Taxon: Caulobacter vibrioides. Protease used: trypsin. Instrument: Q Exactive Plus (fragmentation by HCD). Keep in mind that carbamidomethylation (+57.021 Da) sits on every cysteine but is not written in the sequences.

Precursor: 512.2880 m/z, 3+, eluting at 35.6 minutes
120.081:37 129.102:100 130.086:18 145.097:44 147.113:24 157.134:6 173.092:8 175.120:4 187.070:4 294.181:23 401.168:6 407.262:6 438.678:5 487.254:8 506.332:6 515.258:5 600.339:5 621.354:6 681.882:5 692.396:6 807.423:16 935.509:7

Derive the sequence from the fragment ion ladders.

With m/z 512.2880 and charge 3+, the precursor has a neutral mass of 1533.842 Da.

y ions read from the C-terminal end; the starting point is water plus a proton (19.018):
y1 147.113: +128.095 = K
y2 294.181: +147.068 = F
y3 407.262: +113.081 = L/I
y4 506.332: +99.070 = V
y5 621.354: +115.022 = D
y6 692.396: +71.042 = A
y7 807.423: +115.027 = D
y8 935.509: +128.086 = K
Delta mass, final y ion to intact peptide (MH+): 599.34 = an unassigned stretch

b ladder (N-terminus first), start = proton (1.007):
b2 173.092: +172.085 = a gap consistent with A + T
b? 487.254: +314.162 = a gap consistent with K + W
b? 600.339: +113.085 = L/I

Reading, N- to C-terminus: [172.085][314.162]LKDADVLFK (unresolved stretches are given as masses). Read L as L or I.

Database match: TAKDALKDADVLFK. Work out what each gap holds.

- TA: calculated 172.085, observed 172.085
- KDA: calculated 314.159, observed 314.162
The whole peptide comes to 1533.840 Da, against 1533.842 measured.

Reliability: 0.99
Annotation: 147.113 (y1), 294.181 (y2), 407.262 (y3), 506.332 (y4), 621.354 (y5), 692.396 (y6), 807.423 (y7), 935.509 (y8), 681.882 (y12++), 173.092 (b2), 487.254 (b5), 600.339 (b6), 515.258 (b10++), 129.102 (y1-H2O), 130.086 (y1-NH3), 145.097 (a2), 187.070 (int DA), 401.168 (int DADV), 120.081 (Imm-F)